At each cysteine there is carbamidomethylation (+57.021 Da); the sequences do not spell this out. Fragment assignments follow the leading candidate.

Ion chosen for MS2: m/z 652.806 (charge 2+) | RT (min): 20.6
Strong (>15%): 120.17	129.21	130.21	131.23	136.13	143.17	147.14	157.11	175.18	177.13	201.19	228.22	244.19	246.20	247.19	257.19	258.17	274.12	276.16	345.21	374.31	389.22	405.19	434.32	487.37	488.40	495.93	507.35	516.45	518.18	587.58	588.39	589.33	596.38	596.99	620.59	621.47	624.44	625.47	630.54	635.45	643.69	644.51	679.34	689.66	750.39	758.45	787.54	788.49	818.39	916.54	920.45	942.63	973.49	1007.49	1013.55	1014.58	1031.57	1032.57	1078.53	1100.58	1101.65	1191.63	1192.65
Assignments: {"136.13": "imm. Y", "157.11": "y(1)-H2O", "175.18": "y(1)", "228.22": "y(2)-H2O", "246.20": "y(2) or a(2)", "257.19": "b(2)-NH3", "274.12": "b(2)", "374.31": "y(3)", "389.22": "b(3)", "487.37": "y(4)", "488.40": "y(4) 13C", "516.45": "y(8)^2", "518.18": "b(4)", "596.38": "y(9)^2", "624.44": "y(5)", "625.47": "y(5) 13C", "643.69": "parent-H2O^2", "787.54": "y(6)", "788.49": "y(6) 13C", "818.39": "b(6)", "916.54": "y(7)", "1031.57": "y(8)", "1032.57": "y(8) 13C", "1191.63": "y(9)", "1192.65": "y(9) 13C"}
Peptide call: ICDEYHIQAR
Probability correct: 99%
Runners-up: -
Molecular formula: C55H85N17O18S
Theoretical neutral mass: 1303.5979 Da
Share of listed intensity explained: 46%
Protein: Arginine kinase (A0A913Y1U4)
Species: Exaiptasia diaphana

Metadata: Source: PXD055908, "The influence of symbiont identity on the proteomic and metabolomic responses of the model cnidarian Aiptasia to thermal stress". Organism of origin: Exaiptasia diaphana. The proteins underwent trypsin digestion. Instrument and fragmentation method: Orbitrap Fusion Lumos, HCD. Fragment tolerance: 0.5 m/z.